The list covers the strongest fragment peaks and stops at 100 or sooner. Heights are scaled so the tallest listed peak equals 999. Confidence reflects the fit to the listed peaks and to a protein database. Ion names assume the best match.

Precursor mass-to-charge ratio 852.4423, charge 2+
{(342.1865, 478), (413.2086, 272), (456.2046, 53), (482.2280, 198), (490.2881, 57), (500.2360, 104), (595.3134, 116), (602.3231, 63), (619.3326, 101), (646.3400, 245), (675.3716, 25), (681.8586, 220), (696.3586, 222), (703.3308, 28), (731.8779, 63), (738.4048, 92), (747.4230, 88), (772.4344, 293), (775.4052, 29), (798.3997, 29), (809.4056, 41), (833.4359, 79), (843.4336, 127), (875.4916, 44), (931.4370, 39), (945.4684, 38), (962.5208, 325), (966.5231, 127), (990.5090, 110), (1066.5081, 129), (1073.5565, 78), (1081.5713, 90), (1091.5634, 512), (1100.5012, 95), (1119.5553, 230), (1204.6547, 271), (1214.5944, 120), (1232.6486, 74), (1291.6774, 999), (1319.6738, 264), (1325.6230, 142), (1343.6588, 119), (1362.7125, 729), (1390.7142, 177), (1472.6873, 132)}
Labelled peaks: y4 at 490.2881; y5 +E at 619.3326; y6 +K at 747.4230; y7 +Q at 875.4916; y8 +S at 962.5208; y9 +E at 1091.5634; y10 +L at 1204.6547; y11 +S at 1291.6774; y11++ at 646.3400; y12 +A at 1362.7125; y12++ at 681.8586; y13++ +L at 738.4048; b4 at 413.2086; b5 +S at 500.2360; b11 at 1214.5944; b12 +E at 1343.6588; y9-H2O at 1073.5565; b5-H2O at 482.2280; b6-H2O at 595.3134; b12-H2O at 1325.6230; prec-H2O++ at 843.4336
Best match: (+27.99)-EALASLESQKEETIK
Reliability: 85%
Other possibilities: -
Chemical formula: C72H122N18O29; Theoretical neutral mass: 1702.8625 Da; Backbone bonds with an ion: 11 of 14; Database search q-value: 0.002; Neutral mass: 1702.870 Da; Order not shown by the fragments: E1-A2, T13-K15

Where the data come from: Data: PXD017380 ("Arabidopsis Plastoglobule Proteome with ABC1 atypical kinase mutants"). The analysed material came from Arabidopsis thaliana. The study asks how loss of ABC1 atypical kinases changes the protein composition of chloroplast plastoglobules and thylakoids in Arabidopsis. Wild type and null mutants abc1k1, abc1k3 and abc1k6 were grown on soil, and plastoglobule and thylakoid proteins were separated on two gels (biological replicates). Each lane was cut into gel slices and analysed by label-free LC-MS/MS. Conditions of this sample: strain: Col-0; time: 2.5 weeks growth; medium: soil, 16 hour photoperiod. The peptides result from digestion with trypsin. Recorded on Q Exactive.